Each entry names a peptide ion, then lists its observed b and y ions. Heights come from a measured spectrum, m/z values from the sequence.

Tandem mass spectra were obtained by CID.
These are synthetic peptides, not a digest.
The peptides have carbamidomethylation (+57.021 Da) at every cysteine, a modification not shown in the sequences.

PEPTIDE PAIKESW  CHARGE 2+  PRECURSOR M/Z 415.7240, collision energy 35
169.097; 36 (b2),
205.097; 34 (y1),
205.642; 4 (b4(2+)),
270.163; 1 (b5(2+)),
282.181; 11 (b3),
292.129; 15 (y2),
313.679; 7 (b6(2+)),
367.198; 3 (y6(2+)),
410.276; 3 (b4),
539.319; 12 (b5),
549.267; 23 (y4),
626.351; 45 (b6),
662.351; 100 (y5),
733.388; 51 (y6)

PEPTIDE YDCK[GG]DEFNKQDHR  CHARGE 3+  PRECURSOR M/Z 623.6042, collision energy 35
278.135; 1 (y4(2+)),
279.098; 7 (b2),
312.178; 66 (y2),
342.183; 2 (y5(2+)),
399.204; 2 (y6(2+)),
427.205; 3 (y3),
439.128; 5 (b3),
472.738; 9 (y7(2+)),
536.706; 1 (b7(2+)),
537.260; 21 (y8(2+)),
555.263; 8 (y4),
593.727; 1 (b8(2+)),
594.773; 15 (y9(2+)),
657.775; 2 (b9(2+)),
681.266; 3 (b4),
683.358; 3 (y5),
715.842; 17 (y10(2+)),
721.804; 11 (b10(2+)),
779.317; 100 (b11(2+)),
796.293; 69 (b5),
797.401; 8 (y6),
847.847; 5 (b12(2+)),
853.371; 17 (y12(2+)),
925.336; 4 (b6),
1072.404; 2 (b7),
1073.512; 1 (y8),
1186.447; 2 (b8)

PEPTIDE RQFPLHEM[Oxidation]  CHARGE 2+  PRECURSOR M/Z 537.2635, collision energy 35
166.053; 2 (y1),
285.167; 3 (b2),
295.096; 7 (y2),
390.219; 46 (b6(2+)),
432.235; 45 (b3),
454.741; 100 (b7(2+)),
459.213; 2 (y7(2+)),
529.288; 31 (b4),
642.292; 66 (y5),
779.431; 54 (b6),
789.360; 3 (y6),
908.474; 5 (b7)